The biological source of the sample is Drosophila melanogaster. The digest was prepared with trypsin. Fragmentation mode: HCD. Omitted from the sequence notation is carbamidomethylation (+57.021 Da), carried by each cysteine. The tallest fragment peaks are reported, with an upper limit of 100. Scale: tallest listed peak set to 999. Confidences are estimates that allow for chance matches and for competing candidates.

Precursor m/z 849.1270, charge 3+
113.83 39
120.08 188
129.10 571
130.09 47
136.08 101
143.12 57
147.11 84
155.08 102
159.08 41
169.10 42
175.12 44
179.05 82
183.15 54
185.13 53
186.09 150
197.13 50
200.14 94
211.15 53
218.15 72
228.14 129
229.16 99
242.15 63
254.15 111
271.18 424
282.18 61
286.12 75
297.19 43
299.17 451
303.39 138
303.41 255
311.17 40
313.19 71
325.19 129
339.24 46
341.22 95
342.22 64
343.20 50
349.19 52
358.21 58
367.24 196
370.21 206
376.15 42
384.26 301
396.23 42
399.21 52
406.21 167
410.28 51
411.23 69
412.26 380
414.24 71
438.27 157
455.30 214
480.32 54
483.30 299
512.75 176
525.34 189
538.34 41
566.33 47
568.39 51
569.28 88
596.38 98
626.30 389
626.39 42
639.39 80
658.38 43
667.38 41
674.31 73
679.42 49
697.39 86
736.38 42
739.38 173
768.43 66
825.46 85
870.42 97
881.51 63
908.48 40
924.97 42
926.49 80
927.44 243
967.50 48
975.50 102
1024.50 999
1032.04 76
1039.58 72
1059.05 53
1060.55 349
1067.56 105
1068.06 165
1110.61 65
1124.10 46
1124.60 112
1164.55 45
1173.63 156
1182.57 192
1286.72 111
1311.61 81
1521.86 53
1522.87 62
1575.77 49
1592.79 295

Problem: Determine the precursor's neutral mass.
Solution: M = (m/z − 1.00728) × 3 = 2544.359 Da.

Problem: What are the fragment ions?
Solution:
147.11,y1+ +K
218.15,y2+ +A
349.19,y3+ +M
406.21,y4+ +G
569.28,y5+ +Y
626.30,y6+ +G
739.38,y7+ +I
870.42,y8+ +M
927.44,y9+ +G
1024.50,y10+ +P
512.75,y10++
1182.57,y12+ +GT
1311.61,y13+ +E
1592.79,y16+ +PAL
924.97,y19++ +GAK
975.50,y20++ +T
1032.04,y21++ +L
1067.56,y22++ +A
1124.10,y23++ +L
186.09,b3+ +AGG
299.17,b4+ +L
412.26,b5+ +L
483.30,b6+ +A
596.38,b7+ +L
1521.86,b17+
129.10,y1-H2O+
130.09,y1-NH3+
200.14,y2-H2O+
1164.55,y12-H2O+
1575.77,y16-NH3+
1059.05,y22-NH3++
679.42,b8-H2O+
271.18,a4+
384.26,a5+
455.30,a6+
568.39,a7+
155.08,int. PG
159.08,int. TG
169.10,int. PA
185.13,int. LA
228.14,int. GGL
282.18,int. PAL
286.12,int. PGM
297.19,int. AKP
341.22,int. GGLL
343.20,int. ALTG
358.21,int. TGAK
399.21,int. PGMI
410.28,int. KPAL
411.23,int. PALE
136.08,Imm-Y
1068.06,y22++ isotope
1124.60,y23++ isotope
1522.87,b17+ isotope

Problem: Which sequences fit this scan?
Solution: AGGLLALTGAKPALEGTPGMIGYGMAK, 0.99